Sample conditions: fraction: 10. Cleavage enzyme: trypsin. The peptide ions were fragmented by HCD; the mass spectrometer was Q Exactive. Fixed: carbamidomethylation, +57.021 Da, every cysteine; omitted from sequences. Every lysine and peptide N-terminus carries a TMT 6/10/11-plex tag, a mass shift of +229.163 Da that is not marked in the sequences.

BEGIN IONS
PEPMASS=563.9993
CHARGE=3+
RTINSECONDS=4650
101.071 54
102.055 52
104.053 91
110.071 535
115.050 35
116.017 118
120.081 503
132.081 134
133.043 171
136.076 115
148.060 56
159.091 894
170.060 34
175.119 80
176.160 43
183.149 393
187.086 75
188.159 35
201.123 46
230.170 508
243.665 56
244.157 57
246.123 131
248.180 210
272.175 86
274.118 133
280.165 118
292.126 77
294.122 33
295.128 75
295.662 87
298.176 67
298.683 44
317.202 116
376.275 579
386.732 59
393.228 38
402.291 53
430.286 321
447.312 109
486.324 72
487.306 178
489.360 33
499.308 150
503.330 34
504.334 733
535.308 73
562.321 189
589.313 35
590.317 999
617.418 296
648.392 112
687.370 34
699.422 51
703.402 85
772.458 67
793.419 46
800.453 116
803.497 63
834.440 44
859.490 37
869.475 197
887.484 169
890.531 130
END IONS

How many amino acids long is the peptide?
Length: 10 residues.

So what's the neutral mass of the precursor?
Multiplying (m/z − 1.00728) by 3 gives a neutral mass of 1688.976 Da.

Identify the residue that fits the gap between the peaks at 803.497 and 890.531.
Taking the difference yields 87.034, in agreement with serine (S), residue mass 87.032.

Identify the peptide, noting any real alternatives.
SLCPISWIQK
Assignment confidence: very high
Other contenders: none in contention

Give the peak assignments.
- imm Q, 101.071
- imm C(cam), 133.043
- imm W, 159.091
- int. IS, 201.123
- cleaved tag, 230.170
- y2-NH3²⁺, 244.157
- int. SW-CO, 246.123
- int. SW, 274.118
- int. PIS-H2O, 280.165
- int. PIS, 298.176
- b1, 317.202
- y1, 376.275
- a2, 402.291
- b2, 430.286
- y2-H2O, 486.324
- y2-NH3, 487.306
- y2, 504.334
- a3, 562.321
- b3, 590.317
- y3, 617.418
- b4, 687.370
- a5, 772.458
- b5, 800.453
- y4, 803.497
- a6, 859.490
- b6-H2O, 869.475
- b6, 887.484
- y5, 890.531

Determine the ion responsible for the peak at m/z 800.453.
The annotation at m/z 800.453 is b5, which stands for the first 5 residues (SLCPI), charge 1+.

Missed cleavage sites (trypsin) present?
No missed cleavages.

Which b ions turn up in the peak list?
b1, b2, b3, b4, b5 and b6.

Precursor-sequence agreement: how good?
The error is +4.2 ppm relative to the theoretical m/z of 563.9969.